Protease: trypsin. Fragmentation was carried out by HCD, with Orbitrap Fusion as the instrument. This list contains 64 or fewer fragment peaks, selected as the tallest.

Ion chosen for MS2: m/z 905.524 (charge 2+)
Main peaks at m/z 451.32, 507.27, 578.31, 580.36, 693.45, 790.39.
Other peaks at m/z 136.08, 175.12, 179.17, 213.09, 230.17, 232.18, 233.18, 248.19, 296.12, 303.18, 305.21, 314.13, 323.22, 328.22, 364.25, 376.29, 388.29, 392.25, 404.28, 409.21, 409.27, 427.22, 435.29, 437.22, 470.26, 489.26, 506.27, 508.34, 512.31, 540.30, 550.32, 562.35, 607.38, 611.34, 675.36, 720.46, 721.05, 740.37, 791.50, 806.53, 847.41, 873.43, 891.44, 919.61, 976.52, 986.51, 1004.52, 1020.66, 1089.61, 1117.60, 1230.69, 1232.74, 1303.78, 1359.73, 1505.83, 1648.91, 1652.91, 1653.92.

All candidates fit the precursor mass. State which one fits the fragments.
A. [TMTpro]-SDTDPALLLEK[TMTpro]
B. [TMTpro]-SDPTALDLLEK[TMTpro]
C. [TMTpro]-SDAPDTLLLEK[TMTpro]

Result: C, [TMTpro]-SDAPDTLLLEK[TMTpro]. The b and y ions that match come to 13 for A, 11 for B and 18 for C.

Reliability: very high
Fragment ions: 213.09 internal PD, 296.12 internal PDT-H2O, 305.21 cleaved tag, 314.13 internal PDT, 328.22 internal TLL, 364.25 a1, 392.25 b1, 427.22 internal PDTL, 451.32 y1, 489.26 b2-H2O, 507.27 b2, 540.30 internal PDTLL, 550.32 a3, 562.35 y2-H2O, 578.31 b3, 580.36 y2, 675.36 b4, 693.45 y3, 790.39 b5, 806.53 y4, 873.43 b6-H2O, 891.44 b6, 919.61 y5, 976.52 a7, 986.51 b7-H2O, 1004.52 b7, 1020.66 y6, 1089.61 a8, 1117.60 b8, 1230.69 b9, 1232.74 y8, 1303.78 y9, 1359.73 b10